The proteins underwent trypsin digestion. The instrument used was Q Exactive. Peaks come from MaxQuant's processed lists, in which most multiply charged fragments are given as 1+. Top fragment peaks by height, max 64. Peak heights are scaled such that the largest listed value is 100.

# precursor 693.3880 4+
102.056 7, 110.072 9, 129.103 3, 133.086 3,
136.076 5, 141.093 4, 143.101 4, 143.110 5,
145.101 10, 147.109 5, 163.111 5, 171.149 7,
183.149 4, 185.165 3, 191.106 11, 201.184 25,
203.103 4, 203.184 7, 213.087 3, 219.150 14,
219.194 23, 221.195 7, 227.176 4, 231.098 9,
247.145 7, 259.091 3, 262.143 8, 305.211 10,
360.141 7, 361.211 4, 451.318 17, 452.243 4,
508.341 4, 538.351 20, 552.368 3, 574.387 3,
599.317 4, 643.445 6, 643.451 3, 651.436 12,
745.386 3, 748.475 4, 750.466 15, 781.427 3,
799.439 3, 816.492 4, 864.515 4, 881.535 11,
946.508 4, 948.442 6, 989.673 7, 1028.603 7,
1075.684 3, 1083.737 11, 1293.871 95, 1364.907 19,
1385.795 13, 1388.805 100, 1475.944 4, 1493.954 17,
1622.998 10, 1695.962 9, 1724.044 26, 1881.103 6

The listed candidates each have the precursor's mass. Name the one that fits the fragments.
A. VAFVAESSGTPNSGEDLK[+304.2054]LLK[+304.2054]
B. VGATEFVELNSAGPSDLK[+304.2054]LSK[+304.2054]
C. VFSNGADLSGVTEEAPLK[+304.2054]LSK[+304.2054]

C = VFSNGADLSGVTEEAPLK[+304.2054]LSK[+304.2054]. Matched b and y ions per candidate: 1 for A, 5 for B and 11 for C.

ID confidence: near certain
Labelled peaks: 102.056 -> imm(E); 219.150 -> a2; 247.145 -> b2; 305.211 -> tag ion; 360.141 -> int TEE; 451.318 -> y1; 538.351 -> y2; 643.445 -> int PLK[+304.2054]; 651.436 -> y3; 948.442 -> b10; 1083.737 -> y4; 1293.871 -> y6; 1364.907 -> y7; 1475.944 -> y8-H2O; 1493.954 -> y8; 1622.998 -> y9; 1724.044 -> y10